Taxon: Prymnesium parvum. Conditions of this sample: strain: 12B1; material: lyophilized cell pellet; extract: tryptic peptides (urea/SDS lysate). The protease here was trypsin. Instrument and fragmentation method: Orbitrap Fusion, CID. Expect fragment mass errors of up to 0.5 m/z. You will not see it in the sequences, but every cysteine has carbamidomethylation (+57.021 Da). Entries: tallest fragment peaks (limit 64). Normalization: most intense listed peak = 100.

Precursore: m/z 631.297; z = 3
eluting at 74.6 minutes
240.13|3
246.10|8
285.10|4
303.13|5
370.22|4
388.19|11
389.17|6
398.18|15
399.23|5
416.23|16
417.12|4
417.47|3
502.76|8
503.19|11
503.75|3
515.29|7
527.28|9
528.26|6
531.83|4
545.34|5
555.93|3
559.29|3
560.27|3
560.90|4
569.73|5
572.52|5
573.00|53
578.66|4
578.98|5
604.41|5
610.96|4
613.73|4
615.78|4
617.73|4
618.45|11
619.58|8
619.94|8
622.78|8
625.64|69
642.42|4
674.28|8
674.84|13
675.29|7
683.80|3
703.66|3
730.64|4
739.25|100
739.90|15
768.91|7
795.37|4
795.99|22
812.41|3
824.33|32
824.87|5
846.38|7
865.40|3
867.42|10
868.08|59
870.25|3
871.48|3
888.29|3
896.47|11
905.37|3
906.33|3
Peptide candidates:
* TGSGIEIDDVSFHQCVK (0.99)
Formula: C80H126N22O29S; Theoretical neutral mass: 1890.8782 Da; Protein match: MHD domain-containing protein (AB1Y20_016613, A0AB34IAB7); Species: Prymnesium parvum; Stretches of unproven order: T1-G2, S3-G4, S11-K17
Ions assigned:
285.10 → b_4-18
303.13 → b_4
388.19 → y_3-18 or a_5
398.18 → b_5-18
399.23 → b_5-18+i
416.23 → b_5
417.12 → b_5+i
503.19 → y_8^2
527.28 → b_6-18
545.34 → b_6
560.27 → y_9^2
617.73 → y_10^2
625.64 → prec-18^3
674.28 → y_11^2
739.25 → y_12^2
795.37 → y_13^2
824.33 → y_14^2 or b_15^2
867.42 → y_15^2
905.37 → y_7